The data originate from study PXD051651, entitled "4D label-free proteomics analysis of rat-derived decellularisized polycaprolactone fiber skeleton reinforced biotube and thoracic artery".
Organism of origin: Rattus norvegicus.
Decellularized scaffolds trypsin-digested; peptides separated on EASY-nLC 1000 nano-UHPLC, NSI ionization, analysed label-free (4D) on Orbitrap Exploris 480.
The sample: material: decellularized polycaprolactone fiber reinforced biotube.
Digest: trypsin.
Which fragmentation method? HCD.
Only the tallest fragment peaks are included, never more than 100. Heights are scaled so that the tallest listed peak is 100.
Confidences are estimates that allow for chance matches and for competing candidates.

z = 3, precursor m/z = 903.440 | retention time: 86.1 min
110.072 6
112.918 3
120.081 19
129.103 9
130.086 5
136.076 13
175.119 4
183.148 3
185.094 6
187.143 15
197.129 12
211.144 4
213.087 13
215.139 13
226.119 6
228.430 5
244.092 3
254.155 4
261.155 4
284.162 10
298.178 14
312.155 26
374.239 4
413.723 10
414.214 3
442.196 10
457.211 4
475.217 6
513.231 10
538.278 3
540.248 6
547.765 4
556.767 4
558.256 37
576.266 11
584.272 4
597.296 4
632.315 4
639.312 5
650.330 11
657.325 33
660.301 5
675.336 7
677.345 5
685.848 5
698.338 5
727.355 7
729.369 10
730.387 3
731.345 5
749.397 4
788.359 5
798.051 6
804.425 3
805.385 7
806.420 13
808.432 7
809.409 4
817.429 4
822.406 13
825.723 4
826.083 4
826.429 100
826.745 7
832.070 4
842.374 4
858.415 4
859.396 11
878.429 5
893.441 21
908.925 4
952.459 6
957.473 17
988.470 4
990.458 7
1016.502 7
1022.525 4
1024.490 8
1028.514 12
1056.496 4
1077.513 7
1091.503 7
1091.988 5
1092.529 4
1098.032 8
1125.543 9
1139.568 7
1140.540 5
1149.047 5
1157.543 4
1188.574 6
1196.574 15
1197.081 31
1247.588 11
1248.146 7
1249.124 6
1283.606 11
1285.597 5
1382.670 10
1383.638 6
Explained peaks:
261.155	y2
374.239	y3
632.315	y5
729.369	y6
826.429	y7
413.723	y7^2+
957.473	y8
1028.514	y9
213.087	b2
312.155	b3
475.217	b4
576.266	b5
675.336	b6
822.406	b7
893.441	b8
129.103	y1-18
130.086	y1-17
808.432	y7-18
809.409	y7-17
457.211	b4-18
558.256	b5-18
657.325	b6-18
1188.574	b11-17
185.094	a2
284.162	a3
244.092	NE internal
442.196	PTNE internal
513.231	PTNEA internal
660.301	PTNEAF internal
120.081	immonium F
136.076	immonium Y
Top candidate: [Delta:H(2)C(2)]-EGVYTVFAPTNEAFQAMPPEELNK (confidence 0.90)
Modified residues: an acetaldehyde adduct on the N-terminus
Share of listed intensity explained: 49%
Bonds covered: 14 of 23
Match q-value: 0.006
Protein's organism: Rattus norvegicus
Neutral mass: 2707.298 Da